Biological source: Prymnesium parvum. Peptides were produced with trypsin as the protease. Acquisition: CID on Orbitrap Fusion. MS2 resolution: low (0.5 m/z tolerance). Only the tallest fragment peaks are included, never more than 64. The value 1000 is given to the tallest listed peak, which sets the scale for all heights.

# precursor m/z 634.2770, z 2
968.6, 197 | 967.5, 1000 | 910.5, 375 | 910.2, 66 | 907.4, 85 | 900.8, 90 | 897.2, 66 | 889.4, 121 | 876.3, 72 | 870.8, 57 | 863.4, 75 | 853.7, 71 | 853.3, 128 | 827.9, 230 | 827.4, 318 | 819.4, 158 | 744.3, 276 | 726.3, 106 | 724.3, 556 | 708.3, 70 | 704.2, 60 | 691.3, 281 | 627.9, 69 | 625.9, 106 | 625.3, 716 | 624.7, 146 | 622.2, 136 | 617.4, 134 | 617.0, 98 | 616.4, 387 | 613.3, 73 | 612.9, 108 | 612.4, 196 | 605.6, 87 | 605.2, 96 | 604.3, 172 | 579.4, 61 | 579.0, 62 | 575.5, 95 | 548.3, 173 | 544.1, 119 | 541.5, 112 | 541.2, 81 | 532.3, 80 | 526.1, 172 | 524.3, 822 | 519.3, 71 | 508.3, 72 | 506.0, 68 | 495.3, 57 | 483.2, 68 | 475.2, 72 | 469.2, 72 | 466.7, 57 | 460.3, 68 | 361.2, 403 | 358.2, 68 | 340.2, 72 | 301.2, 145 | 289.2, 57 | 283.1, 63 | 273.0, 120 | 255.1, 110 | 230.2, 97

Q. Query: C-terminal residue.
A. R = arginine.

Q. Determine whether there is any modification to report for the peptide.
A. No, none to report.

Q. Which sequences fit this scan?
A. GDGAGGESIYGER (99%)

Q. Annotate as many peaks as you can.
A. y9 = 967.5, y4 = 524.3, parent-H2O++ = 625.3, y6 = 724.3, y3 = 361.2, y8 = 910.5, b9 = 744.3, y9 isotope = 968.6, y11++ = 548.3, b7-H2O = 526.1, b4 = 301.2, y7 = 853.3, b10-H2O = 889.4, a4 = 273.0, b7 = 544.1, b9-H2O = 726.3, b3 = 230.2, b10 = 907.4, b5-H2O = 340.2, b5 = 358.2, b4-H2O = 283.1

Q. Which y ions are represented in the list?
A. y3, y4, y6, y7, y8, y9 and y11.

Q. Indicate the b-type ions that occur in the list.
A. b3, b4, b5, b7, b9 and b10.

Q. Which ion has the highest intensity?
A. m/z 967.5 is y9: the last 9 residues (GGESIYGER), charge 1+.